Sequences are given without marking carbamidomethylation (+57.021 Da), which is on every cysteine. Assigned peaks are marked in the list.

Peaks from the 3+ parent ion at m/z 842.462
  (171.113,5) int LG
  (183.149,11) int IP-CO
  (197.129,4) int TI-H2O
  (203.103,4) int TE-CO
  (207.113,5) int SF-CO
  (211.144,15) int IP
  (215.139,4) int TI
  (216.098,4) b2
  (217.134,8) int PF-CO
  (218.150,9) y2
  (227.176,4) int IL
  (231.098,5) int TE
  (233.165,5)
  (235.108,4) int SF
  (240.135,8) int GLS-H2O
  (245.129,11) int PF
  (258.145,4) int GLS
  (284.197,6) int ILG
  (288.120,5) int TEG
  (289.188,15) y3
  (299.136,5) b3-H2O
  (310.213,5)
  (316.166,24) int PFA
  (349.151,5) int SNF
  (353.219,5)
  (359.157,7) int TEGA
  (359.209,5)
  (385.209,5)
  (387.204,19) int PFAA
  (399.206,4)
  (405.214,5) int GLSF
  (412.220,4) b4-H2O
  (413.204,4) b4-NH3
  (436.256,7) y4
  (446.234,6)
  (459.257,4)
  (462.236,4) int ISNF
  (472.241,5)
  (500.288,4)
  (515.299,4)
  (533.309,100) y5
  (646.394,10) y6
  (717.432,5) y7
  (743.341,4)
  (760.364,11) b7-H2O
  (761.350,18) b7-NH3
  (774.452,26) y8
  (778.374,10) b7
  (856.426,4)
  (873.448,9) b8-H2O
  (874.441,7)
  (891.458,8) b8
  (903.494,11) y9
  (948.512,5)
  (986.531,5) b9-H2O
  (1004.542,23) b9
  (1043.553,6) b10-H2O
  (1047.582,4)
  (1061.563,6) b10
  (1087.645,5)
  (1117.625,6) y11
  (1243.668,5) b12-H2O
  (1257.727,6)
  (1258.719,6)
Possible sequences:
1. QSTISNFILGLSFITEGAIPFAAK, probability 99%
Modified residues: none
Elemental formula: C118H185N27O34
Calculated monoisotopic mass: 2524.3577 Da
Backbone bonds with an ion: 14 of 23
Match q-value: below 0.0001
Species: Fusobacterium nucleatum
Neutral mass: 2524.364 Da

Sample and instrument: The sample was taken from Fusobacterium nucleatum subsp. nucleatum ATCC 23726. Experimental condition: strain: ATCC 23726; material: cells; genome: NZ_CP028109.1. The proteins had been digested by trypsin. The fragmentation method was HCD, and the measurements were made on Orbitrap Fusion.